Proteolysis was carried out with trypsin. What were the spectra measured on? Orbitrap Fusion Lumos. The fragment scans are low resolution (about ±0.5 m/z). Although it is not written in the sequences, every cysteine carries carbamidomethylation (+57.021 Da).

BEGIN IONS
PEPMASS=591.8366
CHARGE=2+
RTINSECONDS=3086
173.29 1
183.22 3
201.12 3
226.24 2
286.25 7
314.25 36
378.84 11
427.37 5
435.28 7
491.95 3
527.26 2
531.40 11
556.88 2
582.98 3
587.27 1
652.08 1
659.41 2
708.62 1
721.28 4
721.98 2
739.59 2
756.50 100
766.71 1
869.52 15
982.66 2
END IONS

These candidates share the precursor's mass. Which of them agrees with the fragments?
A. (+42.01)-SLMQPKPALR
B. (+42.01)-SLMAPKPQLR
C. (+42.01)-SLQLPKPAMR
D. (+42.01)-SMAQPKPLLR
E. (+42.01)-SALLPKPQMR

The answer is E, (+42.01)-SALLPKPQMR.

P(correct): 0.99
Assigned peaks: 183.22: b2-H2O, 201.12: b2, 286.25: a3, 314.25: b3, 378.84: y6^2, 427.37: b4, 435.28: y7^2, 491.95: y8^2, 527.26: y9^2, 531.40: y4, 582.98: precursor-H2O^2, 659.41: y5, 739.59: y6-NH3, 756.50: y6, 869.52: y7, 982.66: y8